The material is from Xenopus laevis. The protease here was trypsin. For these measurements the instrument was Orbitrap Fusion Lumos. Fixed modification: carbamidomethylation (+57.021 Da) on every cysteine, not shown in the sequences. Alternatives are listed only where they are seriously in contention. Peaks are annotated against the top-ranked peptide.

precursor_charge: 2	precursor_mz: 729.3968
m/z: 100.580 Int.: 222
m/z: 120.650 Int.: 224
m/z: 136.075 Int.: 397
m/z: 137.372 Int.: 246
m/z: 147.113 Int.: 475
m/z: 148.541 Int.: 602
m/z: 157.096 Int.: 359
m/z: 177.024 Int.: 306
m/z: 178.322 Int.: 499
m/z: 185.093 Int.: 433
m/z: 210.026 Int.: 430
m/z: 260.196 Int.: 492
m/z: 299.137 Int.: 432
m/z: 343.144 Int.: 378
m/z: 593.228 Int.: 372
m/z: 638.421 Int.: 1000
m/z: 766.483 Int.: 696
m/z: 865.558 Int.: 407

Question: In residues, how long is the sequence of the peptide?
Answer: 14 residues long.

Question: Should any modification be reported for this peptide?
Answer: No, none.

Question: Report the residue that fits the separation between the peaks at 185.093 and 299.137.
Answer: For a gap of 114.044, the match is asparagine (N), with residue mass 114.043.

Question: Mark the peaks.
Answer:
147.113 → y(1) +K
260.196 → y(2) +I
638.421 → y(6)
766.483 → y(8) +GA
865.558 → y(9) +V
185.093 → b(2) +SP
299.137 → b(3) +N
593.228 → b(5) +MY
157.096 → a(2)
343.144 → internal-PNM
136.075 → imm(Y)

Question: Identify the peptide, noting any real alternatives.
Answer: SPNMYVGAPPALIK
Match confidence: 0.99
Alternatives: none in contention

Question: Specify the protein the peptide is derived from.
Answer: Homeotic protein spalt-major (sall4.L, A0A1L8ESQ6), residues 829 to 842; it is shared, with other genes numbering 1.

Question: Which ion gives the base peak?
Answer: What appears at m/z 638.421 is y(6), namely the last 6 residues (PPALIK), charge 1+.

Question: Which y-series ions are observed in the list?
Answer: y1, y2, y6, y8 and y9.